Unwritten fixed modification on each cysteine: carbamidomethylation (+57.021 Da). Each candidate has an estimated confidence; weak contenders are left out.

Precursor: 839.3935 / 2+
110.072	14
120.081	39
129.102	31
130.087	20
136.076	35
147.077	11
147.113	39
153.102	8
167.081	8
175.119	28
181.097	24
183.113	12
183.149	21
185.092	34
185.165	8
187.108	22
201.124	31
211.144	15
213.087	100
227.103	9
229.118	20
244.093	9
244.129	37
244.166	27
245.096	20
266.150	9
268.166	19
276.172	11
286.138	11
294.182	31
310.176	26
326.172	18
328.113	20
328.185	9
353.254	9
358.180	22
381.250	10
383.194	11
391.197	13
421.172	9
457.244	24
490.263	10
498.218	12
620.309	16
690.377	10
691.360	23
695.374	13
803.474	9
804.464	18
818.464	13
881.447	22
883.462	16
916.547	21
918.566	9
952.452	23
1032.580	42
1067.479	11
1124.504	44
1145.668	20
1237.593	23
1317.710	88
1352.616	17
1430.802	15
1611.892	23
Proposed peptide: IDPDLGDAW[Trp->Kynurenin]AYFYK - 85%
PTMs: oxidation to kynurenine on W9
Precursor mass error: +0.1 ppm
Matched intensity: 35%
Cleavages seen: 10 of 13
Observed mass: 1676.772 Da
Order not shown by the fragments: I1-D2, A8-A10
Interpreted peaks: 147.113 y1, 310.176 y2, 457.244 y3, 620.309 y4, 952.452 y7, 1067.479 y8, 1124.504 y9, 1237.593 y10, 1352.616 y11, 229.118 b2, 326.172 b3, 129.102 y1-H2O, 130.087 y1-NH3, 201.124 a2, 244.093 int(GDA), 286.138 int(DLG), 328.113 int(DPD), 383.194 int(PDLG), 498.218 int(PDLGD), 120.081 immonium F, 136.076 immonium Y

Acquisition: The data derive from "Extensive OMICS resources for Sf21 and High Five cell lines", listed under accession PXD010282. Organisms in this study: Spodoptera frugiperda and Trichoplusia ni. Sample details: strain: Sf21; material: cells; extract: tryptic peptides, high pH reversed-phase prefractionated; method: MaxQuant Andromeda peak list, HCD FTMS. The enzyme used for digestion was trypsin. Fragment m/z values are singly charged equivalents where a charge could be assigned, and as recorded otherwise.